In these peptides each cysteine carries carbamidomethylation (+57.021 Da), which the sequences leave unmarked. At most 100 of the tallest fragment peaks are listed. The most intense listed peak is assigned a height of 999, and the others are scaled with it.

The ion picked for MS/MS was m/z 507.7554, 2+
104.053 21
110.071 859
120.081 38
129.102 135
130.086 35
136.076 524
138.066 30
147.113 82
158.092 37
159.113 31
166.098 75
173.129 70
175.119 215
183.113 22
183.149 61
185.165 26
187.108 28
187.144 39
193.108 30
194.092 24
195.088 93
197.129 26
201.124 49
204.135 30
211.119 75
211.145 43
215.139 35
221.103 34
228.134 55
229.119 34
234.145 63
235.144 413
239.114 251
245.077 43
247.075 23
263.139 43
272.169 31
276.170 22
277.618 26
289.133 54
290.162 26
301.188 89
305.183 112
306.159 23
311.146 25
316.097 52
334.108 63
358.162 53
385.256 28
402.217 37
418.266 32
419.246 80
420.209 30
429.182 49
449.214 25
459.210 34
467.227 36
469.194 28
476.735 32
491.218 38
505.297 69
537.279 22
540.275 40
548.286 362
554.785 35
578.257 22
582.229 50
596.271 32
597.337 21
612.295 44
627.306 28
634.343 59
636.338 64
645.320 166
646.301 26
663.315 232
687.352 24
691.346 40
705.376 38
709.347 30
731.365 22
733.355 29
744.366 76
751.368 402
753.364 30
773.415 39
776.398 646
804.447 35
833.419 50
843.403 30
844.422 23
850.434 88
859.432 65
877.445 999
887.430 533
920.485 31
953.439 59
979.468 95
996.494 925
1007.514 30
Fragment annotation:
- 104.053: imm M
- 110.071: imm H
- 158.092: y1-NH3
- 175.119: y1
- 187.144: int. TI-CO
- 197.129: int. TI-H2O
- 201.124: int. ID-CO
- 211.119: a2
- 215.139: int. TI
- 221.103: b2-H2O
- 229.119: int. ID
- 239.114: b2
- 245.077: int. DE
- 289.133: y2-NH3
- 306.159: y2
- 358.162: int. IDE
- 402.217: y3-NH3
- 419.246: y3
- 449.214: b4-H2O
- 459.210: int. TIDE
- 467.227: b4
- 548.286: y4
- 578.257: b5-H2O
- 596.271: b5
- 663.315: y5
- 691.346: b6-H2O
- 709.347: b6
- 776.398: y6
- 859.432: y7-H2O
- 877.445: y7
Sequence: HTIDELMR
Probability: 99%
Precursor error: -0.2 ppm; Cleavages seen: 7 of 7; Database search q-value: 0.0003; Protein: NADH dehydrogenase [ubiquinone] 1 alpha subcomplex subunit 10, mitochondrial (g.27395, A0A1B6FVR3); Residues: 222-229; Order not shown by the fragments: none

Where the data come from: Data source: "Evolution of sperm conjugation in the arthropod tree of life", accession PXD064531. Conditions of this sample: organism: Cuerna striata; material: spermatostyles (pooled from several males); extract: SDS-PAGE gel slice, in-gel tryptic digest; fraction: gel slice 2. Digest: trypsin. MS used: Orbitrap Fusion Lumos.